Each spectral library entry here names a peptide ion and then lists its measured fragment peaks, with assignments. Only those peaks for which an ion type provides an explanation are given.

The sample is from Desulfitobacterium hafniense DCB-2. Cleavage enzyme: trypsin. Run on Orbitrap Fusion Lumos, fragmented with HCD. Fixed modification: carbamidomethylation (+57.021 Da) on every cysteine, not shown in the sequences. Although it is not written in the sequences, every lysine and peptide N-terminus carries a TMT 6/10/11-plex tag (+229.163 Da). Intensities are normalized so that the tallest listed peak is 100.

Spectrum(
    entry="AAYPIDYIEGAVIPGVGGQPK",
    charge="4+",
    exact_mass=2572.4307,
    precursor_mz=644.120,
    peak_mz=[101.072, 115.051, 136.077, 155.083, 169.062, 183.151, 186.089, 187.073, 211.146, 228.136, 230.172, 237.170, 240.100, 243.111, 243.136, 249.162, 251.105, 254.152, 258.111, 268.168, 273.215, 277.157, 279.100, 300.158, 301.210, 311.174, 326.174, 341.221, 342.180, 344.253, 357.180, 368.196, 371.196, 372.248, 376.280, 473.333, 476.282, 484.795, 489.239, 496.256, 507.318, 535.313, 541.337, 583.382, 584.366, 601.392, 632.367, 641.388, 658.415, 698.410, 715.436, 717.453, 745.451, 814.506, 860.479, 871.528, 951.557, 968.580, 995.548, 1023.543, 1081.665, 1136.628, 1265.670, 1393.730, 1492.799],
    abundance=[2, 2, 50, 15, 2, 2, 2, 2, 1, 9, 11, 12, 2, 3, 4, 3, 6, 9, 8, 1, 2, 1, 2, 4, 5, 9, 18, 1, 1, 2, 6, 2, 2, 18, 17, 100, 2, 19, 2, 12, 7, 72, 2, 1, 4, 2, 2, 1, 6, 4, 20, 3, 14, 3, 99, 6, 2, 33, 3, 41, 1, 4, 1, 3, 1],
    assignment=["imm(Q)", "int GG", "imm(Y)", "int PG", "int EG-H2O", "int PI-CO", "int GQ", "int EG", "int PI", "int GAV", "whole tag", "y2++", "int EGA-H2O", "int GGQ", "int IE", "int YI-CO", "int DY-CO", "int PGV", "int EGA", "int IPG", "a1+", "int YI", "int DY", "int IEG", "b1+", "int PGVG", "int PID", "int GAVI", "int VGGQ", "a2+", "int EGAV", "int PGVGG", "int IEGA", "b2+", "y1+", "y2+", "y8-NH3++", "y8++", "int YPID", "int PGVGGQ", "a3+", "b3+", "y9++", "y3-H2O+", "y3-NH3+", "y3+", "b4+", "y4-NH3+", "y4+", "y5-NH3+", "y5+", "a5+", "b5+", "y6+", "b6+", "y7+", "y8-NH3+", "y8+", "a7+", "b7+", "y9+", "b8+", "b9+", "b11+", "b12+"]
)
Confidence: 99%

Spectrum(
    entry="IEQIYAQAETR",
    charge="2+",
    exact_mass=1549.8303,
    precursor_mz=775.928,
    peak_mz=[101.072, 112.088, 136.077, 158.093, 175.120, 183.078, 200.104, 201.088, 230.172, 240.099, 258.110, 259.142, 276.169, 315.262, 343.257, 371.195, 444.305, 472.301, 476.251, 572.365, 600.360, 604.309, 675.346, 685.451, 713.445, 838.411, 876.509, 947.547, 951.495, 1061.545, 1062.531, 1075.603, 1079.552, 1146.644, 1190.591, 1208.597],
    abundance=[3, 4, 17, 10, 29, 3, 5, 6, 100, 5, 8, 8, 31, 18, 20, 6, 7, 24, 8, 7, 42, 4, 7, 7, 35, 14, 26, 21, 13, 3, 7, 9, 15, 5, 4, 28],
    assignment=["imm(Q)", "imm(R-NH3)", "imm(Y)", "y1-NH3+", "y1+", "int AE-H2O", "int AQ", "int AE", "whole tag", "int EQ-H2O", "int EQ", "y2-NH3+", "y2+", "a1+", "b1+", "int EQI", "a2+", "b2+", "y4+", "a3+", "b3+", "y5+", "y6+", "a4+", "b4+", "y7+", "b5+", "b6+", "y8+", "y9-H2O+", "y9-NH3+", "b7+", "y9+", "b8+", "y10-H2O+", "y10+"]
)
Confidence: 99%

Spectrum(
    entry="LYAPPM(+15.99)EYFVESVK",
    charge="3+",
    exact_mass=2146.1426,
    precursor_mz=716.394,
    peak_mz=[102.056, 120.082, 136.077, 230.172, 315.262, 342.151, 343.257, 374.142, 376.279, 471.194, 475.348, 506.323, 562.382, 577.360, 674.414, 691.424, 790.493, 937.564, 1047.548],
    abundance=[4, 20, 25, 100, 7, 8, 16, 9, 74, 18, 20, 18, 15, 73, 9, 19, 13, 6, 13],
    assignment=["imm(E)", "imm(F)", "imm(Y)", "whole tag", "a1+", "int PPM(+15.99)", "b1+", "int PM(+15.99)E", "y1+", "int PPM(+15.99)E", "y2+", "b2+", "y3+", "b3+", "b4+", "y4+", "y5+", "y6+", "b7+"]
)
Confidence: 99%

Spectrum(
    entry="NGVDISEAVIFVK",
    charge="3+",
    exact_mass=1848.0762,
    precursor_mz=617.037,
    peak_mz=[102.056, 120.082, 143.119, 171.114, 173.093, 173.130, 183.114, 185.166, 189.088, 199.073, 201.088, 201.125, 213.161, 217.084, 230.172, 233.167, 261.162, 288.121, 344.216, 359.253, 376.279, 401.238, 472.312, 475.348, 500.307, 517.832, 598.308, 604.407, 615.335, 622.418, 700.424, 728.420, 735.502, 787.457, 797.442, 815.453, 834.572, 905.609, 916.501, 926.485, 944.496, 987.538, 997.520, 998.523, 1015.533, 1086.607, 1114.603, 1227.686],
    abundance=[15, 16, 2, 2, 2, 4, 4, 4, 2, 15, 3, 10, 2, 12, 28, 9, 5, 5, 5, 2, 84, 7, 5, 77, 23, 3, 1, 2, 100, 96, 3, 47, 46, 2, 41, 25, 8, 2, 9, 6, 53, 6, 2, 2, 75, 4, 25, 2],
    assignment=["imm(E)", "imm(F)", "int AV-CO", "int AV", "int EA-CO", "int IS-CO", "int IS-H2O", "int VI-CO", "int SE-CO", "int SE-H2O", "int EA", "int IS", "int VI", "int SE", "whole tag", "int IF-CO", "int IF", "int SEA", "b1+", "y1-NH3+", "y1+", "b2+", "a3+", "y2+", "b3+", "y7++", "b4-NH3+", "y3-H2O+", "b4+", "y3+", "a5+", "b5+", "y4+", "a6+", "b6-H2O+", "b6+", "y5+", "y6+", "a7+", "b7-H2O+", "b7+", "a8+", "b8-H2O+", "b8-H2O+ isotope", "b8+", "a9+", "b9+", "b10+"]
)
Confidence: 99%